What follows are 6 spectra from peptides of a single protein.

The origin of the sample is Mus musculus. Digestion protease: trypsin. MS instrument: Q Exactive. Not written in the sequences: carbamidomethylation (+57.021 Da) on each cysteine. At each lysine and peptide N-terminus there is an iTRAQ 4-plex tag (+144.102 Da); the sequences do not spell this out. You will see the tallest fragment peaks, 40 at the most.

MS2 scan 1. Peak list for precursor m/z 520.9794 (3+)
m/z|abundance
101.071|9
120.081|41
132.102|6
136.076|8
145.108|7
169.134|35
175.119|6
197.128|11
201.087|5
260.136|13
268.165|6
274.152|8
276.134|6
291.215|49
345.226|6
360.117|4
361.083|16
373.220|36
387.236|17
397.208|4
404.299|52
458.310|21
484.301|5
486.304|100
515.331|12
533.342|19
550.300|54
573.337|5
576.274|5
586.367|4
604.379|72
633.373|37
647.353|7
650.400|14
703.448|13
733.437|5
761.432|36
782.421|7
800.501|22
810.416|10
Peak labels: [(101.071, "imm(Q)"), (120.081, "imm(F)"), (145.108, "tag ion"), (169.134, "internal PV-CO"), (197.128, "internal PV"), (201.087, "internal AE"), (260.136, "b1"), (268.165, "internal PVA"), (276.134, "internal FQ"), (291.215, "y1"), (345.226, "a2"), (373.220, "b2"), (397.208, "internal PVAE"), (404.299, "y2"), (458.310, "a3"), (486.304, "b3"), (515.331, "y3-H2O"), (533.342, "y3"), (586.367, "y4-H2O"), (604.379, "y4"), (633.373, "b4"), (703.448, "y5"), (733.437, "a5"), (761.432, "b5"), (800.501, "y6")]
Peptide matches:
* DLLFQPVAELK (confident, 99%)

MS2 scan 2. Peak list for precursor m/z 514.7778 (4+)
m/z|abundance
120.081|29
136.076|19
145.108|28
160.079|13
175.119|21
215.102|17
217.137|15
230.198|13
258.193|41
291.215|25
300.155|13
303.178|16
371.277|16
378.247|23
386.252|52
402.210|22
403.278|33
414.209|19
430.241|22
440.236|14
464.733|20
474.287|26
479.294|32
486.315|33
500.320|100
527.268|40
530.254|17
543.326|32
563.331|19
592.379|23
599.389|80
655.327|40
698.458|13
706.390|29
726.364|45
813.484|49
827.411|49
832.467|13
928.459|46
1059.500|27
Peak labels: [(145.108, "tag ion"), (175.119, "y1"), (215.102, "internal VD"), (230.198, "a1"), (258.193, "b1"), (300.155, "internal DAI"), (303.178, "y2"), (371.277, "b2"), (414.209, "y7^2+"), (440.236, "y3"), (464.733, "y8^2+"), (500.320, "b3"), (527.268, "y4"), (530.254, "y9^2+"), (599.389, "b4"), (655.327, "y5"), (698.458, "b5"), (726.364, "y6"), (813.484, "b6"), (827.411, "y7"), (928.459, "y8"), (1059.500, "y9")]
Peptide matches:
* IIEVVDAIMTTAQSHQR (confident, 99%)

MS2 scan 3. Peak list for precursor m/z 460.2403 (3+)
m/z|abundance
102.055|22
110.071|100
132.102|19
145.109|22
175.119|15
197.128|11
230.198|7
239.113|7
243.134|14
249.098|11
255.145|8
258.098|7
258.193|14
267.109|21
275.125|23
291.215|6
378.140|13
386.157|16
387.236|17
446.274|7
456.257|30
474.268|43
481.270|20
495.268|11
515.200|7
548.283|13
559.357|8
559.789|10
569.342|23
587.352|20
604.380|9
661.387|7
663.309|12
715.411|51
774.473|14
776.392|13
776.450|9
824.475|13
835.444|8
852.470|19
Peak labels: [(102.055, "imm(E)"), (110.071, "imm(H)"), (132.102, "y1"), (145.109, "tag ion"), (230.198, "a1"), (239.113, "internal HE-CO"), (243.134, "y2-H2O"), (249.098, "internal HE-H2O"), (258.193, "b1"), (267.109, "internal HE"), (275.125, "internal HH"), (387.236, "b2"), (446.274, "a3"), (456.257, "b3-H2O"), (474.268, "b3"), (495.268, "b7^2+"), (559.357, "a4"), (559.789, "b8^2+"), (569.342, "b4-H2O"), (587.352, "b4"), (715.411, "b5"), (824.475, "a6"), (835.444, "b6-NH3"), (852.470, "b6")]
Peptide matches:
* LESLQHHEEL (confident, 99%)

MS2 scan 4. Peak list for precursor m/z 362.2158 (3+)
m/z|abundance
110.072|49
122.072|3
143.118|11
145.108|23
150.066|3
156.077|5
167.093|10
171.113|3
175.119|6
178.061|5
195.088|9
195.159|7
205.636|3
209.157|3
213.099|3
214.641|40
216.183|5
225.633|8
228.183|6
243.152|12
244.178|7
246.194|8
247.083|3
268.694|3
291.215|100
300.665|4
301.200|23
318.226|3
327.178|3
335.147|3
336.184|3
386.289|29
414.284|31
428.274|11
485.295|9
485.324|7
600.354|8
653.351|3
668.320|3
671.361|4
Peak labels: [(110.072, "imm(H)"), (143.118, "internal GI-CO"), (145.108, "tag ion"), (167.093, "internal GH-CO"), (171.113, "internal GI"), (195.088, "internal GH"), (214.641, "y2^2+"), (216.183, "a1"), (243.152, "y3^2+"), (244.178, "b1"), (291.215, "y1"), (300.665, "y4^2+"), (301.200, "b2"), (327.178, "y5-H2O^2+"), (336.184, "y5^2+"), (386.289, "a3"), (414.284, "b3"), (428.274, "y2"), (485.295, "y3"), (485.324, "b4"), (600.354, "b5"), (653.351, "y5-H2O"), (671.361, "y5")]
Peptide matches:
* VGIADGHK (confident, 99%)

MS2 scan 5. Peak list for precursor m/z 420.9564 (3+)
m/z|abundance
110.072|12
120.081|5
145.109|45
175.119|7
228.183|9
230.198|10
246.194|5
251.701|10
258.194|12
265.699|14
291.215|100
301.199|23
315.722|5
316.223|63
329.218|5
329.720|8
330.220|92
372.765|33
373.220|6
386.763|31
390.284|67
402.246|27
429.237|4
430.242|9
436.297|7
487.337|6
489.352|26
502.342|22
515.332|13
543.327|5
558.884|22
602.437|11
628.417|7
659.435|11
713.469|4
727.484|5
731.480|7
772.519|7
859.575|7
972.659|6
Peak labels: [(145.109, "tag ion"), (230.198, "a1"), (258.194, "b1"), (265.699, "b2^2+"), (291.215, "y1"), (330.220, "b3^2+"), (386.763, "b4^2+"), (390.284, "y2"), (402.246, "internal KE"), (436.297, "b5^2+"), (489.352, "y3"), (502.342, "y6^2+"), (515.332, "internal KEL"), (602.437, "y4"), (659.435, "b3"), (713.469, "y5-H2O"), (731.480, "y5"), (772.519, "b4")]
Peptide matches:
* IKELVVK (confident, 99%)

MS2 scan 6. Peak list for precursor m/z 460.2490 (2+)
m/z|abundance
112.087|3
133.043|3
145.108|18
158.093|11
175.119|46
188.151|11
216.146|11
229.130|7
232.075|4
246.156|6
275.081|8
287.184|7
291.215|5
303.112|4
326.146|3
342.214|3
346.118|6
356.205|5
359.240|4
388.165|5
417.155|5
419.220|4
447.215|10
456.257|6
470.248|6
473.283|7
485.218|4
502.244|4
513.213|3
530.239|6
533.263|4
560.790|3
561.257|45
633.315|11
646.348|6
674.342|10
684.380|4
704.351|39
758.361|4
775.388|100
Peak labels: [(112.087, "imm(R-NH3)"), (133.043, "imm(C(cam))"), (145.108, "tag ion"), (158.093, "y1-NH3"), (175.119, "y1"), (188.151, "a1"), (216.146, "b1"), (229.130, "y2-NH3"), (232.075, "internal AC"), (246.156, "y2"), (275.081, "internal CN"), (287.184, "b2"), (342.214, "y3-NH3"), (346.118, "internal ACN"), (359.240, "y3"), (388.165, "internal CNL"), (419.220, "a3"), (447.215, "b3"), (456.257, "y4-NH3"), (473.283, "y4"), (533.263, "a4"), (561.257, "b4"), (633.315, "y5"), (646.348, "a5"), (674.342, "b5"), (704.351, "y6")]
Peptide matches:
* AACNLAR (confident, 99%)

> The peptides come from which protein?
ATP-dependent 6-phosphofructokinase, platelet type (Pfkp, Q9WUA3).

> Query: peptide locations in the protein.
AACNLAR (109-115), IIEVVDAIMTTAQSHQR (193-209), IKELVVK (287-293), VGIADGHK (434-441), DLLFQPVAELK (725-735), LESLQHHEEL (775-784).

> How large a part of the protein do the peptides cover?
Coverage 8% (60/784 residues).